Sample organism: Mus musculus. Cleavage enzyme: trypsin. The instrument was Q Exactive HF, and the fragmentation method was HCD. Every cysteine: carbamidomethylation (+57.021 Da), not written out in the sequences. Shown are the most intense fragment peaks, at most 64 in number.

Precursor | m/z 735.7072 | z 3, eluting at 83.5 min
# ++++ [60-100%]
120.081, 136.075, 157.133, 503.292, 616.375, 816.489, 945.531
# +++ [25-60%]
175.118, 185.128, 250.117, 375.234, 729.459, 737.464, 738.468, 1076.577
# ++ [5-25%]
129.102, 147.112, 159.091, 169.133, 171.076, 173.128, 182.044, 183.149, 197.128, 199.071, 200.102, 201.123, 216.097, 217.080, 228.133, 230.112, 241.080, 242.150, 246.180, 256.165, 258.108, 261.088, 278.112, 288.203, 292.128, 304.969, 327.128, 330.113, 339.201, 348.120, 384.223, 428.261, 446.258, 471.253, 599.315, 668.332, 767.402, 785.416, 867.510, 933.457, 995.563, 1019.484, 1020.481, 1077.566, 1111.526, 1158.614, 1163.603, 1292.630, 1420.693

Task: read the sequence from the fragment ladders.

Neutral precursor mass: 2204.100 Da, from m/z 735.7072 at charge 3+.

Beginning at water plus a proton (19.018), read the y ions from the C-terminus:
y1 175.118: +156.100 = R
y2 288.203: +113.085 = L/I
y3 375.234: +87.031 = S
y4 503.292: +128.058 = Q
y5 616.375: +113.083 = L/I
y6 729.459: +113.084 = L/I
y7 816.489: +87.030 = S
y8 945.531: +129.042 = E
y9 1076.577: +131.046 = M
y10 1163.603: +87.026 = S
y12 1420.693: +257.090 = maybe C(+57.02) + P, or E + Q; order not shown
Beyond the last y ion, up to the whole peptide (MH+): 784.41 = a gap that this step does not resolve

b series read N-terminus first; origin at a proton (1.007):
b2 185.128: +184.121 = maybe A + L/I; order not shown
b3 256.165: +71.037 = A
b4 384.223: +128.058 = Q
b5 471.253: +87.030 = S
b6 599.315: +128.062 = Q
b8 785.416: +186.101 = maybe S + V; order not shown

The steps fix [184.121 Da]AQSQ[186.101 Da][257.090 Da]SMESLLQSLR, where a mass stands for residues that they leave open. Read L as L or I.

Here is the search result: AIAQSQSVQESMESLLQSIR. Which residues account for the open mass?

AI weighs 184.121, for the gap of 184.121.
SV weighs 186.100, for the gap of 186.101.
QE weighs 257.101, for the gap of 257.090.
Total: 2204.111 Da calculated, 2204.100 Da from the precursor.

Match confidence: confident
Ion assignments: a2 (157.133) | SL-28 internal (173.128) | y1 (175.118) | b2 (185.128) | ES-18 internal (199.071) | AQ internal (200.102) | SL internal (201.123) | QS internal (216.097) | ES internal (217.080) | VQ internal (228.133) | QE-28 internal (230.112) | LQ internal (242.150) | b3 (256.165) | QE internal (258.108) | ME internal (261.088) | y2 (288.203) | ESM-18 internal (330.113) | ESM internal (348.120) | y3 (375.234) | b4 (384.223) | b5 (471.253) | y4 (503.292) | b6 (599.315) | y5 (616.375) | b7-18 (668.332) | y6 (729.459) | b8-18 (767.402) | b8 (785.416) | y7 (816.489) | y8 (945.531) | y9 (1076.577) | b11-18 (1111.526) | y10 (1163.603) | y12 (1420.693)